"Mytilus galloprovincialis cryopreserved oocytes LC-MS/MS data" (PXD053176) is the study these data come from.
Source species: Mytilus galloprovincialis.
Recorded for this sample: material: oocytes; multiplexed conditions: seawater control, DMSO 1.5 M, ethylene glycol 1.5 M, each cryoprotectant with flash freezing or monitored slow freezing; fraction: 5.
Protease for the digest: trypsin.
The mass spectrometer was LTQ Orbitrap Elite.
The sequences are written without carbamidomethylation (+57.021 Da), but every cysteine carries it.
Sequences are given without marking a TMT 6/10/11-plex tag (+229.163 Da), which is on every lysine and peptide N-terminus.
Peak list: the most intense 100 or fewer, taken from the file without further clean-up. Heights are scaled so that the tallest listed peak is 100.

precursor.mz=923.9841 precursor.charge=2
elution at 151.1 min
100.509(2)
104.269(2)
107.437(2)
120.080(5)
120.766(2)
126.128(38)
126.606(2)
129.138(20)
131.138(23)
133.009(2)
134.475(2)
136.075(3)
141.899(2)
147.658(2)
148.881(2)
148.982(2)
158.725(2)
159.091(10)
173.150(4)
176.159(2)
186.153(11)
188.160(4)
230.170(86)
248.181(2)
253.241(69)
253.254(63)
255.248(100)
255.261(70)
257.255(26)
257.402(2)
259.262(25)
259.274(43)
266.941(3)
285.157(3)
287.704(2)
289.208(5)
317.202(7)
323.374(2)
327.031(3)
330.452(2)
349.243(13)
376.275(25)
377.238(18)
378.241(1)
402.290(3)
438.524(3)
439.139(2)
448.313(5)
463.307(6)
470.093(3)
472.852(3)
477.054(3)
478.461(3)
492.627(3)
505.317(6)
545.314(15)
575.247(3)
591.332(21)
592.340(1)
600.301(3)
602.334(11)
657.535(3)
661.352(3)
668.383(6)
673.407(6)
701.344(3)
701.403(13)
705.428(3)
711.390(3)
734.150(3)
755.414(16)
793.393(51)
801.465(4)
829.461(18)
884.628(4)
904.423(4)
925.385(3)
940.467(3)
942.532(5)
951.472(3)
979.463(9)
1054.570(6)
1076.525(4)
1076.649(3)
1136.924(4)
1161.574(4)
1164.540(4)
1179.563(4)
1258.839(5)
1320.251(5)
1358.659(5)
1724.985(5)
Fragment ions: Imm-F 120.080; tag reporter 126.128; tag reporter 129.138; tag reporter 131.138; Imm-Y 136.075; Imm-W 159.091; cleaved tag 230.170; a1 349.243; y1 376.275; b1 377.238; b1 isotope 378.241; a2 448.313; y2 505.317; b3 591.332; b3 isotope 592.340; y3 668.383; y4 755.414; b5 793.393; a6 951.472; b6 979.463; y6 1054.570; b8-H2O 1161.574
Call: FVDSDWISYEK, 0.99
Modified residues: only the fixed ones; Elemental formula: C81[13C]8H129N15[15N]2O25; Calculated monoisotopic mass: 1845.9555 Da; Backbone bonds with an ion: 8 of 10; Protein: Small subunit ribosomal protein S9 (MGAL_10B036951, A0A8B6GKA0); Organism: Mytilus galloprovincialis; Order not fixed by the main ion series: V2-D3, S4-D5